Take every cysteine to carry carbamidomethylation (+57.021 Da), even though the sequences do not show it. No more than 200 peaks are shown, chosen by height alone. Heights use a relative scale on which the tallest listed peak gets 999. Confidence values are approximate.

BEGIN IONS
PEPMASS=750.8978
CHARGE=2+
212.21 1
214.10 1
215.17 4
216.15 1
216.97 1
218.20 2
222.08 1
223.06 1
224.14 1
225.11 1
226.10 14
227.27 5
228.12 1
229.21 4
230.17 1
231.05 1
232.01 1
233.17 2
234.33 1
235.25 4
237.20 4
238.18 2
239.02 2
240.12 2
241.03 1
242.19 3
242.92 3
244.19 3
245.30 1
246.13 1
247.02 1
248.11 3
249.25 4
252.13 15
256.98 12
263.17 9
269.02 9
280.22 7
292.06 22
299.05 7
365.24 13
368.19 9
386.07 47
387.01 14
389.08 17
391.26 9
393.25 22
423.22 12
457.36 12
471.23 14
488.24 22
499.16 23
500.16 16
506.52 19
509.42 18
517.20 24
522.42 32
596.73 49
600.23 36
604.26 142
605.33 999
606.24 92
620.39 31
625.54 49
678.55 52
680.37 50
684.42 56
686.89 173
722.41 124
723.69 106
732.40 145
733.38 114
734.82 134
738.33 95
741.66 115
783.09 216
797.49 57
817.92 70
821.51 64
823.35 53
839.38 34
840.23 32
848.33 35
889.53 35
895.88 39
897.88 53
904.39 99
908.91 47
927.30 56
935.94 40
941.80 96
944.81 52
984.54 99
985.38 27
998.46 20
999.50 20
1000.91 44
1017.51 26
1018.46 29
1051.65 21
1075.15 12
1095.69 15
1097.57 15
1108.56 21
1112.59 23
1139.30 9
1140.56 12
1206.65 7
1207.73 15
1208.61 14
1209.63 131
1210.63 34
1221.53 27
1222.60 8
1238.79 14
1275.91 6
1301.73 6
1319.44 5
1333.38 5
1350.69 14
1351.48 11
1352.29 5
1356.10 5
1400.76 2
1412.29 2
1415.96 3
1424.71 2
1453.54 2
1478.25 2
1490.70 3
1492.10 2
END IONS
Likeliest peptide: AGYPQYVSEILEK(+4.03)
ID confidence: confident, 99%
Elemental formula: C69H101[2H]4N15O22
Explained intensity: 42%
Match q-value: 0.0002
Source protein: Leucine-rich PPR motif-containing protein, mitochondrial (LRPPRC, P42704)
Location: 315-327
Measured neutral mass: 1499.781 Da
Identified fragments:
mz,ion
292.06,b3
393.25,y3
488.24,y4-H2O
499.16,b5-H2O
517.20,b5
605.33,y10²⁺
680.37,b6
686.89,y11²⁺
722.41,y6
741.66,precursor-H2O²⁺
821.51,y7
848.33,b8-H2O
984.54,y8
985.38,y8 M+1
1108.56,b10
1112.59,y9
1209.63,y10
1210.63,y10 M+1
1221.53,b11
1222.60,b11 M+1

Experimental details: The biological material was derived from Homo sapiens. Conditions of this sample: strain: Flp-In T-REx 293; material: cells; time: 3 h induction. Proteolysis was carried out with trypsin. Analysis was carried out on LTQ Orbitrap Elite. Expect fragment mass errors of up to 0.5 m/z.